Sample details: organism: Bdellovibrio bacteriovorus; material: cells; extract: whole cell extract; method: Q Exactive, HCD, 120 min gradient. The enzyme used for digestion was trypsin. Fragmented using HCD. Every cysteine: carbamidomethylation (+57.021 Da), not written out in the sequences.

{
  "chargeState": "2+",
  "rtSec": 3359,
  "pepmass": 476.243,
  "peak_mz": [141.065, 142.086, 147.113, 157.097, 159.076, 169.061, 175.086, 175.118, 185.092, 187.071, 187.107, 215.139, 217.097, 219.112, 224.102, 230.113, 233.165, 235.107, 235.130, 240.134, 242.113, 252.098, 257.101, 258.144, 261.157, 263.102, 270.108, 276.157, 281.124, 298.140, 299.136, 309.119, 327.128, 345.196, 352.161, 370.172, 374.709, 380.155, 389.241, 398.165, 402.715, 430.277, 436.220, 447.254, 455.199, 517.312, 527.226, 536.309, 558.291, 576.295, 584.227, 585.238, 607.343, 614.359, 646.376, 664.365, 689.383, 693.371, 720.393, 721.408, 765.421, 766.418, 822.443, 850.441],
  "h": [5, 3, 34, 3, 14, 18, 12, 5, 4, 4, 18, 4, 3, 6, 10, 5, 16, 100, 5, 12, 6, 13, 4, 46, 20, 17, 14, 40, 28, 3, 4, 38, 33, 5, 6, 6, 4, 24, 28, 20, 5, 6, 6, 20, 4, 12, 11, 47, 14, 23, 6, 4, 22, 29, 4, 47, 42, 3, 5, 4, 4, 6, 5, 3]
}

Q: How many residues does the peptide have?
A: Number of residues: 9.

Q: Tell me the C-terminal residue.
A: Lysine, written K.

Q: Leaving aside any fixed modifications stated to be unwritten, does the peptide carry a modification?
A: No, none to report.

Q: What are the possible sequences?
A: EGTGAFIEK [99%]

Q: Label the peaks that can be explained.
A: y1 147.113, y2 276.157, y3 389.241, y4 536.309, y5 607.343, y6 664.365, y7 765.421, y8 822.443, b2 187.071, y2-H2O 258.144, y8-H2O 2+ 402.715, b2-H2O 169.061, b3-H2O 270.108, b4-H2O 327.128, b5-H2O 398.165, a2 159.076, int(TGA) 230.113